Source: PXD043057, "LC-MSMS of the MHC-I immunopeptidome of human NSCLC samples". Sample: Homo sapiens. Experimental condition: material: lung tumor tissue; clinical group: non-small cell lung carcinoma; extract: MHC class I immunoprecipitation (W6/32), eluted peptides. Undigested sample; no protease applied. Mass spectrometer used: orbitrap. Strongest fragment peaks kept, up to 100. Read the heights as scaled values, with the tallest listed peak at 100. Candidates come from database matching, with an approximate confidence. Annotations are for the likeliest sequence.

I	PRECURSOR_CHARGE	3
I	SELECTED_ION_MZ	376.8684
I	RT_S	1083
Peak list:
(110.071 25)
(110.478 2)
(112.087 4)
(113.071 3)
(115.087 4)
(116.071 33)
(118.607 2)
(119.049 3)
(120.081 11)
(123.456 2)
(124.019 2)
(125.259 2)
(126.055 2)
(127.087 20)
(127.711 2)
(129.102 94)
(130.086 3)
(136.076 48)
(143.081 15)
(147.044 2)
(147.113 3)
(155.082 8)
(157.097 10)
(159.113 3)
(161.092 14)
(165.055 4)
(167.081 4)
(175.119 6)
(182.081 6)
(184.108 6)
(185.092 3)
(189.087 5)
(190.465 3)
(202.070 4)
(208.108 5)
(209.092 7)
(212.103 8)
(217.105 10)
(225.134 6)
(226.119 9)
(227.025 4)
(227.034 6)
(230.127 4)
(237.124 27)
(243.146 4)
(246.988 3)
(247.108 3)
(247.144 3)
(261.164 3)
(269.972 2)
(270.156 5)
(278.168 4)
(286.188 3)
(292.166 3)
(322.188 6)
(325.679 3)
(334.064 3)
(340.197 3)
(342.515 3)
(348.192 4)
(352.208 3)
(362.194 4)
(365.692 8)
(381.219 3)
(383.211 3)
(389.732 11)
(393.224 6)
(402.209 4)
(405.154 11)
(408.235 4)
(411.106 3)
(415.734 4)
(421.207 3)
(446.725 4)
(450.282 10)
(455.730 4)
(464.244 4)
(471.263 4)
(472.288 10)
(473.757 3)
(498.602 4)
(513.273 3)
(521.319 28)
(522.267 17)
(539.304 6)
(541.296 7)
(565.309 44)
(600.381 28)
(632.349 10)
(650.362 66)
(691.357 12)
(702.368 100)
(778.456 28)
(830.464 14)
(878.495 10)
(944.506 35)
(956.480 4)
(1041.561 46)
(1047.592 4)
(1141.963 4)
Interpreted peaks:
- 182.081: y1
- 565.309: y4
- 702.368: y5
- 830.464: y6
- 415.734: y6(2+)
- 944.506: y7
- 1041.561: y8
- 185.092: b2
- 464.244: y7-NH3(2+)
- 167.081: b2-H2O
- 157.097: a2
- 340.197: internal PNK
- 110.071: immonium H
- 112.087: immonium R-NH3
- 136.076: immonium Y
Candidates: {"SPNKHNRLY": "near certain"}
Monoisotopic mass: 1127.5836 Da
Mass error: -0.2 ppm
Matched intensity: 33%
Backbone bonds with an ion: 6 of 8
Species: Homo sapiens